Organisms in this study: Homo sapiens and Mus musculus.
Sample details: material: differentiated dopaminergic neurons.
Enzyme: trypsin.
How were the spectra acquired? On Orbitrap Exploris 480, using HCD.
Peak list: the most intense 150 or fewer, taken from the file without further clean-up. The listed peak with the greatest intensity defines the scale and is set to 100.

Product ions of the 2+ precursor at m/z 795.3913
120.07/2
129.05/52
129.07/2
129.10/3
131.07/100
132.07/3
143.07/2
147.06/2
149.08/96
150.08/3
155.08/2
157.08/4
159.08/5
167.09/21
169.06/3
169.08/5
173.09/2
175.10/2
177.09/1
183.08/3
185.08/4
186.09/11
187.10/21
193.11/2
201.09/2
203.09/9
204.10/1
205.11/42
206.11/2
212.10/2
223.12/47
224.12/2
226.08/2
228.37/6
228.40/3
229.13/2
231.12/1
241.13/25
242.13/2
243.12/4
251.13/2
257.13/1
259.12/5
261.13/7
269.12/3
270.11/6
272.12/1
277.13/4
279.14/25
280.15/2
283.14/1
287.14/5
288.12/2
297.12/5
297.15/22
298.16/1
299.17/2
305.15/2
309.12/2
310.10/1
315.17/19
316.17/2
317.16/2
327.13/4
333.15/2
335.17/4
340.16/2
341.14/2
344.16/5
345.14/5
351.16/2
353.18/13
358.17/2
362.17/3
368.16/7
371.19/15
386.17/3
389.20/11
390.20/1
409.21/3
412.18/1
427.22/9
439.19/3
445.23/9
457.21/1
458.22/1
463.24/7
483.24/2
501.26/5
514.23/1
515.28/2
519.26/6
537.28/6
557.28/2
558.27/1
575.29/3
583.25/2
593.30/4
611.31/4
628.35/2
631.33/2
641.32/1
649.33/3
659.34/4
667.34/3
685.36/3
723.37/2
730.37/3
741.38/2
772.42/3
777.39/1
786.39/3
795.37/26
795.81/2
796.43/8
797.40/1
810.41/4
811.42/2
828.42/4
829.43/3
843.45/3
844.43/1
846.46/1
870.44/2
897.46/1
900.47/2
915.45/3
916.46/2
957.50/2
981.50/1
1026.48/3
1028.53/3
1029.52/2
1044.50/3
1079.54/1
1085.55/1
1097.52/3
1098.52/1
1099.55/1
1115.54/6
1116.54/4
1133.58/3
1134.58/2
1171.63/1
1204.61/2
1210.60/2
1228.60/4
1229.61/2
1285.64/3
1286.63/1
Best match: EAGGAAGSKVSEALGQGT
Match confidence: 90%
Next best: none
Modified residues: none
Calculated mass: 1588.7693 Da
Mass error: -0.8 ppm
Bond coverage: 12 of 17
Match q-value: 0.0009
Source protein: Dermokine (DMKN, Q6E0U4)
Measured neutral mass: 1588.768 Da
Termini: one end was not made by the enzyme
Stretches of unproven order: E1-A2, G3-A5, S8-V10
Ion assignments: 368.16 is b5-H2O | 1115.54 is b13 | 344.16 is y4-H2O | 297.12 is b4-H2O | 159.08 is y2-H2O | 287.14 is y3-H2O | 345.14 is y4-NH3 | 1228.60 is b14 | 1116.54 is b13 M+1 | 810.41 is b10-H2O | 828.42 is b10 | 1044.50 is b12 | 183.08 is b2-H2O | 1026.48 is b12-H2O | 915.45 is b11 | 1097.52 is b13-H2O | 1133.58 is y12 | 1285.64 is b15 | 439.19 is b6-H2O | 362.17 is y4 | 386.17 is b5 | 786.39 is parent-H2O++ | 201.09 is b2 | 1204.61 is y13 | 173.09 is a2 | 358.17 is a5 | 288.12 is y3-NH3 | 1210.60 is b14-H2O | 1229.61 is b14 M+1 | 120.07 is y1 | 305.15 is y3 | 583.25 is b8-H2O | 1134.58 is y12 M+1 | 811.42 is b10-H2O M+1 | 916.46 is b11 M+1 | 897.46 is b11-H2O | 457.21 is b6 | 177.09 is y2 | 1098.52 is b13-H2O M+1 | 558.27 is b13++ | 458.22 is y5-NH3 | 514.23 is b7